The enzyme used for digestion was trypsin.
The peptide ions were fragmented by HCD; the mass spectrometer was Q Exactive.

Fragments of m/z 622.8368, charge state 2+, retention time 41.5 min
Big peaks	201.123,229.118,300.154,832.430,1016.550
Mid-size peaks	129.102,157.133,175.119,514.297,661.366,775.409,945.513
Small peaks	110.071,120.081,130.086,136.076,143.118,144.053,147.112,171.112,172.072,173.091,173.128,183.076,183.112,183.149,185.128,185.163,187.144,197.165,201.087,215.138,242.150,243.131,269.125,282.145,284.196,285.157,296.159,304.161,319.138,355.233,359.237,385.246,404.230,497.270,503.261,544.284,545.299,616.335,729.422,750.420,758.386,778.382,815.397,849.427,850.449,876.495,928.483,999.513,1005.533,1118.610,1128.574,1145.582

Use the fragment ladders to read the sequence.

Precursor m/z 622.8368, charge 2+, neutral mass 1243.659 Da.

y-ion series, C-terminus onward, starting at 19.018 (water plus a proton):
y1 175.119: +156.101 = R
y2 304.161: +129.042 = E
y4 514.297: +210.136 = perhaps L/I + P (order unknown)
y5 661.366: +147.069 = F
y6 775.409: +114.043 = N
y7 832.430: +57.021 = G
y8 945.513: +113.083 = L/I
y9 1016.550: +71.037 = A
y10 1145.582: +129.032 = E
How far from the last y ion to MH+? 99.08 = V

b fragments, read from the N-terminus, starting with one proton (1.007):
b2 229.118: +228.111 = perhaps D + L/I, or E + V, or M + P (order unknown)
b3 300.154: +71.036 = A

Together the steps give VEALGNF<210.136>ER, with each open stretch written as its mass. Each L may be isoleucine.

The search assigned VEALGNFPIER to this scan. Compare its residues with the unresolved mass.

The gap of 210.136 is PI, calculated 210.137.
Its calculated mass is 1243.656 Da, and the precursor gives 1243.659.

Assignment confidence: confident, 99%
Ions assigned: 120.08 = imm(F), 143.12 = LG-CO internal, 157.13 = AL-CO internal, 171.11 = LG internal, 172.07 = GN internal, 173.09 = EA-CO internal, 175.12 = y1, 183.08 = EA-H2O internal, 185.13 = AL internal, 201.09 = EA internal, 201.12 = a2, 215.14 = IE-CO internal, 229.12 = b2, 242.15 = ALG internal, 243.13 = IE internal, 282.15 = b3-H2O, 285.16 = LGN internal, 300.15 = b3, 304.16 = y2, 319.14 = GNF internal, 497.27 = y4-NH3, 514.30 = y4, 661.37 = y5, 758.39 = y6-NH3, 775.41 = y6, 815.40 = y7-NH3, 832.43 = y7, 928.48 = y8-NH3, 945.51 = y8, 1016.55 = y9, 1128.57 = y10-NH3, 1145.58 = y10